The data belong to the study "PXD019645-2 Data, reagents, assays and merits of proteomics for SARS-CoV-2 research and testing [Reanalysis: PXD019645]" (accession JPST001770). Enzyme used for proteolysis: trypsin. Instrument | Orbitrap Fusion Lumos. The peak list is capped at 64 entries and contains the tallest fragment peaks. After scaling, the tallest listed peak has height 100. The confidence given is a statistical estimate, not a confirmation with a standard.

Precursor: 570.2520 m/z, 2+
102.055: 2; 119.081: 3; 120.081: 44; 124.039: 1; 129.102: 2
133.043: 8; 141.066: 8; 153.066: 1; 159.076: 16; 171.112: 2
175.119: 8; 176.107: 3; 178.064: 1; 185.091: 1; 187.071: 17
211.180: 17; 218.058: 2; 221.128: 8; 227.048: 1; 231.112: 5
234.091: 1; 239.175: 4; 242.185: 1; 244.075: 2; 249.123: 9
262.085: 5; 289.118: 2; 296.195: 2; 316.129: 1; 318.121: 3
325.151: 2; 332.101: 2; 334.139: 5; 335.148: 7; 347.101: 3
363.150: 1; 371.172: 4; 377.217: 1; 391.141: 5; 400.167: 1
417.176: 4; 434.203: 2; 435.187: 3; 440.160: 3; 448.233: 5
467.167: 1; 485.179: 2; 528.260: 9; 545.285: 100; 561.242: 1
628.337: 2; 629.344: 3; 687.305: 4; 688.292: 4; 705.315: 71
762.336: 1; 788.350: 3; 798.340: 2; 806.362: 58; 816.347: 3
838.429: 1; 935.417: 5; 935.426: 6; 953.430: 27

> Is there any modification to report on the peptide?
Yes. To be listed: carbamidomethylation on C5 and carbamidomethylation on C8.

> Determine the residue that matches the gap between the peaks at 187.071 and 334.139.
Peak-to-peak difference 147.068; matches phenylalanine (F), residue mass 147.068.

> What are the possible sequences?
* GEFTC[+57.0215]PLC[+57.0215]R: confident, 99%

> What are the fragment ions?
y4+ 545.285; y5+ 705.315; y6+ 806.362; imm(F) 120.081; y7+ 953.430; b2+ 187.071; a2+ 159.076; FT internal 249.123; y4-NH3+ 528.260; FT-CO internal 221.128; imm(C(cam)) 133.043; y1+ 175.119; y2+ 335.148; y7-H2O+ 935.426; b3+ 334.139; TC[+57.0215] internal 262.085; y3+ 448.233; FT-H2O internal 231.112; y5-NH3+ 688.292; b4-H2O+ 417.176; C[+57.0215]PL internal 371.172; b4+ 435.187; y2-NH3+ 318.121; y6-H2O+ 788.350; imm(E) 102.055; TC[+57.0215]-H2O internal 244.075; TC[+57.0215]-CO internal 234.091; b3-H2O+ 316.129; precursor-H2O++ 561.242

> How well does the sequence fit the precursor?
m/z calculated: 570.2523. Resulting error: -0.4 ppm.

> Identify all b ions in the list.
b2, b3 and b4.